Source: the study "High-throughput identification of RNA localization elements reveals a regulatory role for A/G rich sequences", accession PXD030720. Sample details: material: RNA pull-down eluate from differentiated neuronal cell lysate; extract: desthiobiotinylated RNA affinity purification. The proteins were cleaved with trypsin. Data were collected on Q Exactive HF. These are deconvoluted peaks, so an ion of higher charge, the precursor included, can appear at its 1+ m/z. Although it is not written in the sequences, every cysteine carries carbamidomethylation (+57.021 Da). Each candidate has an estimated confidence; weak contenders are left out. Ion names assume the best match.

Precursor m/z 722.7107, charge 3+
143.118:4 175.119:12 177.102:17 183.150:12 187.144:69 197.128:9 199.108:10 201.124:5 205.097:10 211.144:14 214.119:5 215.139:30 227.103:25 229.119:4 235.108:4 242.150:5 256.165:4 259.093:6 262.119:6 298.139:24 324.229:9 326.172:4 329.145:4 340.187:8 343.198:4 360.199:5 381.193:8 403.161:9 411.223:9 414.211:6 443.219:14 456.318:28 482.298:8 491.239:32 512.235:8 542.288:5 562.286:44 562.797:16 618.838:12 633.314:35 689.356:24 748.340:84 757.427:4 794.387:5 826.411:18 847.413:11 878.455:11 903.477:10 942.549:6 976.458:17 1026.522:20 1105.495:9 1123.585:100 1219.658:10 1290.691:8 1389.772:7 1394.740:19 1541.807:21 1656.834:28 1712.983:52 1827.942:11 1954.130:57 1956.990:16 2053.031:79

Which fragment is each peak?
175.119 → y1
443.219 → y3
542.288 → y4
689.356 → y5
826.411 → y6
1026.522 → y8
1123.585 → y9
618.838 → y10^2
1394.740 → y12
1541.807 → y13
1656.834 → y14
878.455 → y15^2
2053.031 → y18
211.144 → b2
340.187 → b3
411.223 → b4
183.150 → a2
298.139 → int PEA
512.235 → int PEAVD

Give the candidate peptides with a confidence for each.
1) LPEAVDFGTLPSLHFVHMR: confident

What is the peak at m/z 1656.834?
The signal at m/z 1656.834 corresponds to y14, namely the last 14 residues (DFGTLPSLHFVHMR), charge 1+.

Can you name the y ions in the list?
y1, y3, y4, y5, y6, y8, y9, y10, y12, y13, y14, y15 and y18.

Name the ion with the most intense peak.
m/z 1123.585 is identified as y9, representing the last 9 residues (PSLHFVHMR), charge 1+.